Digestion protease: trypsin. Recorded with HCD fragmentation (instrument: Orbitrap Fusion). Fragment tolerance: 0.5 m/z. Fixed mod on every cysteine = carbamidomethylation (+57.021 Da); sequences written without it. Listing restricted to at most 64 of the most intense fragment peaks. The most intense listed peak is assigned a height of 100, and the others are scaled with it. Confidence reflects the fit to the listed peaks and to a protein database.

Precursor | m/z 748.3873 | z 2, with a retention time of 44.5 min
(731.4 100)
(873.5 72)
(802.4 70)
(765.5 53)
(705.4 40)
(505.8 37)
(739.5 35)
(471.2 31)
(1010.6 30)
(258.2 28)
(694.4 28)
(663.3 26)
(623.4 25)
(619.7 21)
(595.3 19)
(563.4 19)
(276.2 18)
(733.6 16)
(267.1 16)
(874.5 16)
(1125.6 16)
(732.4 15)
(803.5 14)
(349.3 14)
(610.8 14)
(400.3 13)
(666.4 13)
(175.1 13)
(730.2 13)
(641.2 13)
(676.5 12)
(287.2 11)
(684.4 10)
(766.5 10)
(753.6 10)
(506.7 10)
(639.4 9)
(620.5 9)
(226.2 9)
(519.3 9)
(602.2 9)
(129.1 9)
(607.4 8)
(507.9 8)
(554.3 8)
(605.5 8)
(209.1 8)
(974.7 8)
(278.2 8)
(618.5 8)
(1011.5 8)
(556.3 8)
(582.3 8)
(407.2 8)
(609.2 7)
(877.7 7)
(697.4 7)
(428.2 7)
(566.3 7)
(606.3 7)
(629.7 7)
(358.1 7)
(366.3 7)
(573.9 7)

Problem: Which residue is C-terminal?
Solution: Arginine (R)

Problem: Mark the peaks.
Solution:
* 175.1 = y1 +R
* 276.2 = y2 +T
* 407.2 = y3 +M
* 731.4 = y6 +PQV
* 802.4 = y7 +A
* 873.5 = y8 +A
* 1010.6 = y9 +H
* 505.8 = y9++
* 1125.6 = y10 +D
* 563.4 = y10++
* 258.2 = b3 +SGI
* 623.4 = b6 +IDH
* 694.4 = b7 +A
* 765.5 = b8 +A
* 428.2 = y8-H2O++
* 595.3 = a6
* 666.4 = a7
* 610.8 = b12++ or y11-H2O++
* 676.5 = y12++ or b7-H2O
* 739.5 = parent-H2O++
* 732.4 = y6 isotope
* 766.5 = b8 isotope
* 803.5 = y7 isotope
* 874.5 = y8 isotope
* 1011.5 = y9 isotope

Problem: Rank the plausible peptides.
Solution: SGIIDHAAPQVMTR
Probability correct: 99%

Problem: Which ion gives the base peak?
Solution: The peak at m/z 731.4 belongs to y6, i.e. the last 6 residues (PQVMTR), charge 1+.

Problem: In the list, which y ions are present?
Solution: y1, y2, y3, y6, y7, y8, y9 and y10.